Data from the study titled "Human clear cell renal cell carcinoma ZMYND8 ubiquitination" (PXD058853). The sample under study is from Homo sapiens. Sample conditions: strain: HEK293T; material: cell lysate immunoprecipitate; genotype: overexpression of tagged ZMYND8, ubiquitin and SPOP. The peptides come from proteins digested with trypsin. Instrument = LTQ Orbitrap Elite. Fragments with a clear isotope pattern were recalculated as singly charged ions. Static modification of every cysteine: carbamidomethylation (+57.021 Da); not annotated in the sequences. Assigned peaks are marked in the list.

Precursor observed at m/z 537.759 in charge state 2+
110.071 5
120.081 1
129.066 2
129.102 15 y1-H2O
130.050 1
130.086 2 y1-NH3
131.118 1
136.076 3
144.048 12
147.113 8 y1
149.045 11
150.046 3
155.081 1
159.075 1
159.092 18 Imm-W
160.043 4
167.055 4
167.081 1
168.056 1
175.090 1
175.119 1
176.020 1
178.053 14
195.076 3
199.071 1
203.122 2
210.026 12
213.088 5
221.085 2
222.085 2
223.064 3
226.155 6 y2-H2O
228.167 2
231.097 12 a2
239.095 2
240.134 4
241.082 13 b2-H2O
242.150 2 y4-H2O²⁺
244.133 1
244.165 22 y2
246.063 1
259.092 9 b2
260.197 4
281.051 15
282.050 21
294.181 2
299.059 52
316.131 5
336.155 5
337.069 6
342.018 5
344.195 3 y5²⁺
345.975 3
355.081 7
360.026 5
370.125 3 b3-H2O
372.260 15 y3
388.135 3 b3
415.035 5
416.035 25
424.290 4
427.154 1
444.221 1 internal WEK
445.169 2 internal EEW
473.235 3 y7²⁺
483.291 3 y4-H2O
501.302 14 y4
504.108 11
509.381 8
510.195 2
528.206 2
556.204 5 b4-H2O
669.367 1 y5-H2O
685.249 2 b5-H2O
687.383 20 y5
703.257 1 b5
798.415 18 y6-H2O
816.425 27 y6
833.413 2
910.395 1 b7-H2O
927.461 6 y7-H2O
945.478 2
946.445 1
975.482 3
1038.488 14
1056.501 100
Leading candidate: EEEWEKPK
Assignment confidence: 0.99
Monoisotopic mass: 1073.5029 Da
Explained intensity: 36%
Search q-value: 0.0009
Protein match: Serrate RNA effector molecule homolog (SRRT, Q9BXP5)
Protein positions: 398-405
Species: Homo sapiens
Measured neutral mass: 1073.503 Da